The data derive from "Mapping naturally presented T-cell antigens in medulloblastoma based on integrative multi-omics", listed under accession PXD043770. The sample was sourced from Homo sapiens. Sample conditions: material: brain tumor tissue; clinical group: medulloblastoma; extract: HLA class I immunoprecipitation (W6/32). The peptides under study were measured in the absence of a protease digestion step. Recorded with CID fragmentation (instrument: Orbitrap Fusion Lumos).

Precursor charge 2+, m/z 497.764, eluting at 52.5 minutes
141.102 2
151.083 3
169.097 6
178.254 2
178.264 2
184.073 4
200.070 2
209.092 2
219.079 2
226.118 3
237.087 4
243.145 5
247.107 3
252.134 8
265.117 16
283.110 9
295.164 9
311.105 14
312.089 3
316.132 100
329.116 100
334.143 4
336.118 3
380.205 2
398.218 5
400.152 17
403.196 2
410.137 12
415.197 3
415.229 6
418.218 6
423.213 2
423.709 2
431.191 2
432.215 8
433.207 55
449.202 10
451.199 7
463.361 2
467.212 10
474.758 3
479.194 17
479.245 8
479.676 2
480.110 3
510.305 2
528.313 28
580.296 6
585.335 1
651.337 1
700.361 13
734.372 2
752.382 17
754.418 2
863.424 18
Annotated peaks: 528.31 (b5), 863.42 (b8), 752.38 (y7), 700.36 (b7), 449.20 (y4-H2O), 467.21 (y4), 295.16 (y2), 432.22 (b8++), 415.23 (b4), 580.30 (y5), 243.15 (b2), 226.12 (b2-NH3), 336.12 (int. GDY), 734.37 (y7-H2O), 423.21 (b8-H2O++), 510.31 (b5-H2O), 651.34 (y6), 585.34 (b6)
Suggested sequence: NKTAIGDYL
Confidence in the match: 99%
Could also be: nothing close
Calculated monoisotopic mass: 993.5131 Da | Observed mass: 993.513 Da | Order not fixed by the main ion series: N1-K2